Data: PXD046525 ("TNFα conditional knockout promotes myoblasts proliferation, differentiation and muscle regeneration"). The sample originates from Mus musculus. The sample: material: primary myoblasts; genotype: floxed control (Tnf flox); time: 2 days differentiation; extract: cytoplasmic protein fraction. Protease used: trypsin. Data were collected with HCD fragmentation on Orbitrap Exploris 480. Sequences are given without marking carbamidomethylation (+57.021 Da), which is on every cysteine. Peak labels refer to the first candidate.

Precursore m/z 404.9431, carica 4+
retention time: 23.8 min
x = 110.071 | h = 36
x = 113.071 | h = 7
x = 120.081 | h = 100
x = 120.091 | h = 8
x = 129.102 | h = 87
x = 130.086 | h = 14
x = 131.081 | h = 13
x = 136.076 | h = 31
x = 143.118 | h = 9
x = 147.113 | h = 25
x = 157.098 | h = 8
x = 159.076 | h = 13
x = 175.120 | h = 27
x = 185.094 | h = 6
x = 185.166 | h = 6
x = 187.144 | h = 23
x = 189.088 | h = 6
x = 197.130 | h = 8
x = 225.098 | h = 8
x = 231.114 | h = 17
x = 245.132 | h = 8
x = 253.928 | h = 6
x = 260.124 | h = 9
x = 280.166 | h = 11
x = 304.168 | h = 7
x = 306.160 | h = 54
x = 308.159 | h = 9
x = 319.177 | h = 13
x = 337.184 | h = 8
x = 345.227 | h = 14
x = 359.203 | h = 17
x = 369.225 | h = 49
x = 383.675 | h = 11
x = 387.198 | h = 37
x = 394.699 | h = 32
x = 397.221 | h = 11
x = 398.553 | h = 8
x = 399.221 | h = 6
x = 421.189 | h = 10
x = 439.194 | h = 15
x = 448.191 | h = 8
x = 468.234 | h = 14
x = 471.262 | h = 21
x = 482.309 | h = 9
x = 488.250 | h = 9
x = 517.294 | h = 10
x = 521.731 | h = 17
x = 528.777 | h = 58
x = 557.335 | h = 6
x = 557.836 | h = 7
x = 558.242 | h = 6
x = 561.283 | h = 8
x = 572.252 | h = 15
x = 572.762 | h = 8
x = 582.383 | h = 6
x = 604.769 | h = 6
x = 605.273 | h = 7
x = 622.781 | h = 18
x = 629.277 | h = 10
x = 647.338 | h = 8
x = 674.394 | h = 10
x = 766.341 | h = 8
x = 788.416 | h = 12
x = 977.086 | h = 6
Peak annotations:
ion	m/z
imm(F)	120.081
y2	306.160
imm(H)	110.071
y1	175.120
y10++	622.781
y8++	521.731
y7-H2O++	439.194
y9++	572.252
a2	131.081
b2	159.076
y6++	383.675
y3	421.189
y5	629.277
b3	260.124
y6	766.341
y7++	448.191
y4	558.242
Likeliest peptide: TGTITTFEHAHN[+0.9840]MR [0.99]
Monoisotopic mass: 1615.7413 Da
Matched intensity: 35%
Taxon: Mus musculus
Order not shown by the fragments: T1-G2